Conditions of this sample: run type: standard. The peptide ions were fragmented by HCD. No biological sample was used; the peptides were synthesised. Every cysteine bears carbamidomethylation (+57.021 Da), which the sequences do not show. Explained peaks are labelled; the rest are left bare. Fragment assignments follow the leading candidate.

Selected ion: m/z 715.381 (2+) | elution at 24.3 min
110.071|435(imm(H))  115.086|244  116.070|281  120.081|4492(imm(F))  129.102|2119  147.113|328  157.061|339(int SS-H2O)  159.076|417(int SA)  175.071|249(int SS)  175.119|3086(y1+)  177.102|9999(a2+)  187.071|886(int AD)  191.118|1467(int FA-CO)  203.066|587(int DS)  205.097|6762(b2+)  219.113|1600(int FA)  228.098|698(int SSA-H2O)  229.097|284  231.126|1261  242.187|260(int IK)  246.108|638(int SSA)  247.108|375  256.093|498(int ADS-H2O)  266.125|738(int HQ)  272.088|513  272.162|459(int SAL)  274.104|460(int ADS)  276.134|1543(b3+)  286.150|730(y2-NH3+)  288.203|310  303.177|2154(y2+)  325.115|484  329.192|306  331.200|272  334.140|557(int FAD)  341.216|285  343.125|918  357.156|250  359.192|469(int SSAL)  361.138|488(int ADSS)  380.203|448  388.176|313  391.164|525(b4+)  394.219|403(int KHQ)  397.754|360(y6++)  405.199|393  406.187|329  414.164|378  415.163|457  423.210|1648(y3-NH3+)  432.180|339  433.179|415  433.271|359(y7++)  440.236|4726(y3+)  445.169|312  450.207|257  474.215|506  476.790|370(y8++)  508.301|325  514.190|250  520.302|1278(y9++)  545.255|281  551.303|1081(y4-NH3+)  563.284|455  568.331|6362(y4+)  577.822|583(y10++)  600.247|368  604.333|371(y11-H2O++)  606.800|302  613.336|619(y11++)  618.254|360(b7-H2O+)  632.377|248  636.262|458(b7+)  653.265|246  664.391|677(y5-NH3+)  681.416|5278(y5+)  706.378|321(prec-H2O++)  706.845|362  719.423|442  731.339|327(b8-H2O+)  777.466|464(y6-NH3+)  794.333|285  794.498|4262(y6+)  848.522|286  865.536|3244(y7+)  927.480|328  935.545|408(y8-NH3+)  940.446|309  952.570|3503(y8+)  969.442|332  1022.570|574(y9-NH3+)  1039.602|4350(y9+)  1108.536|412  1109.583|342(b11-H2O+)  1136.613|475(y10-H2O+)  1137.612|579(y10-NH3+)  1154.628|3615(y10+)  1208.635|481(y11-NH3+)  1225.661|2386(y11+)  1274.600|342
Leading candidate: GFADSSALIKHQR
ID confidence: very high, 99%
Could also be: n/a
PTMs: none
Formula: C62H100N20O19
Measured neutral mass: 1428.747 Da
Residues the ladder does not order: G1-F2